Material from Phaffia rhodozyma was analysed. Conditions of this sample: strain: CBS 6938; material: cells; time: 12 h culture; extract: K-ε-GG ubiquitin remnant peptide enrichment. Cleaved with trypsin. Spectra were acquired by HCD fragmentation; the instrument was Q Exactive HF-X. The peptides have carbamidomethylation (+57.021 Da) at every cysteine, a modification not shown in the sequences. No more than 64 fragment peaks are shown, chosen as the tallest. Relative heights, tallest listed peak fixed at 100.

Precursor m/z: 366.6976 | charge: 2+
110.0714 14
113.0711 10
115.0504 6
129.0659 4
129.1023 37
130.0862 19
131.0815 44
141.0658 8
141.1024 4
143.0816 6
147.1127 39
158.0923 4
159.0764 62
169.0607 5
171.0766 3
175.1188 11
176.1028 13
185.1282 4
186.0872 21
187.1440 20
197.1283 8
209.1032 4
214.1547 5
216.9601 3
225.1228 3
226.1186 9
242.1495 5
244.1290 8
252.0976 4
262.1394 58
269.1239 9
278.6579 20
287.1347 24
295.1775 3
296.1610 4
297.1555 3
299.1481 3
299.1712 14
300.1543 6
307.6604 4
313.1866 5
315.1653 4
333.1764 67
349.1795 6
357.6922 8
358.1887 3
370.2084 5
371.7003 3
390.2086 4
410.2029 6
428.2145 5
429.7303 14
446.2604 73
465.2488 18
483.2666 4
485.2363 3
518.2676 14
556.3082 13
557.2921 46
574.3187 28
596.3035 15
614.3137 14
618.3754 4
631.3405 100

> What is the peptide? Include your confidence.
  TGQLADK 99%

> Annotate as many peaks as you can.
147.1127: y1 | 262.1394: y2 | 333.1764: y3 | 446.2604: y4 | 574.3187: y5 | 631.3405: y6 | 159.0764: b2 | 287.1347: b3 | 129.1023: y1-H2O | 130.0862: y1-NH3 | 244.1290: y2-H2O | 315.1653: y3-H2O | 556.3082: y5-H2O | 557.2921: y5-NH3 | 278.6579: y5-H2O++ | 614.3137: y6-NH3 | 307.6604: y6-NH3++ | 141.0658: b2-H2O | 269.1239: b3-H2O | 131.0815: a2 | 357.6922: precursor-H2O++ | 158.0923: internal GQ-CO | 185.1282: internal LA | 186.0872: internal GQ | 214.1547: internal QL-CO | 242.1495: internal QL | 299.1712: internal GQL | 300.1543: internal LAD | 313.1866: internal QLA | 370.2084: internal GQLA | 428.2145: internal QLAD

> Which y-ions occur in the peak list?
y1, y2, y3, y4, y5 and y6.

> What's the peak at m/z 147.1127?
The ion y1 accounts for m/z 147.1127: the last residue (K), charge 1+.